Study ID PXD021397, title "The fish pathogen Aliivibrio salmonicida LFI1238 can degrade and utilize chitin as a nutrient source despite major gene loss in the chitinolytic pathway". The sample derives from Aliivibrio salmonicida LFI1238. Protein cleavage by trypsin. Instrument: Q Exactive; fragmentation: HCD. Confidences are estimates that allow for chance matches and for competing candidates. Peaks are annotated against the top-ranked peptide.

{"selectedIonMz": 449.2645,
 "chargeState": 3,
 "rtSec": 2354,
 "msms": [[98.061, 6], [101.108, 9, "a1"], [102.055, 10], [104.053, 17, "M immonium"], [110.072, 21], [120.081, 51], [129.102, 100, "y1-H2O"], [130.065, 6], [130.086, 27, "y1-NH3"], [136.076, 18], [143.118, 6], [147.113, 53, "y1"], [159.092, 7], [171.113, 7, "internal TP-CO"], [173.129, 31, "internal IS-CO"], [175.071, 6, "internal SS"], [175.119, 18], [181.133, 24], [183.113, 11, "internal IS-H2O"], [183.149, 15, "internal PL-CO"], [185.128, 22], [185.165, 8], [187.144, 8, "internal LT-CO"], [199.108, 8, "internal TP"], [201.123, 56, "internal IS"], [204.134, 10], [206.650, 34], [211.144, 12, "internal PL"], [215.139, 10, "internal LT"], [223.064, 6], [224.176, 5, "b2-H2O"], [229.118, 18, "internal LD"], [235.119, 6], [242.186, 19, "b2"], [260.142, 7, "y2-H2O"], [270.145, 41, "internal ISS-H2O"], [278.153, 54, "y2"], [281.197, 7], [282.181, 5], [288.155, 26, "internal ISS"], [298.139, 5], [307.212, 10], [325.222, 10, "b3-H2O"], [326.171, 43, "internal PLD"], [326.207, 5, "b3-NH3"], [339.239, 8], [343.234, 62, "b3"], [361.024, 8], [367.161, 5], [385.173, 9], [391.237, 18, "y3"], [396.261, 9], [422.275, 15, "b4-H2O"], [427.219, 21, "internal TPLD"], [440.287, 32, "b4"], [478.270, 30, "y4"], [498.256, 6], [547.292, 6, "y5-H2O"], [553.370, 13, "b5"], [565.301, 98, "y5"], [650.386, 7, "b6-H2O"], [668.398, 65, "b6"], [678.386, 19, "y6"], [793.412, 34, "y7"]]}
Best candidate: KLTPLDISSLMK 99%
Mods: none
Calculated mass: 1344.7687 Da
Error: +2.2 ppm
Intensity explained: 76%
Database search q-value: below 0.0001
Neutral mass: 1344.772 Da
Residues the ladder does not order: K1-L2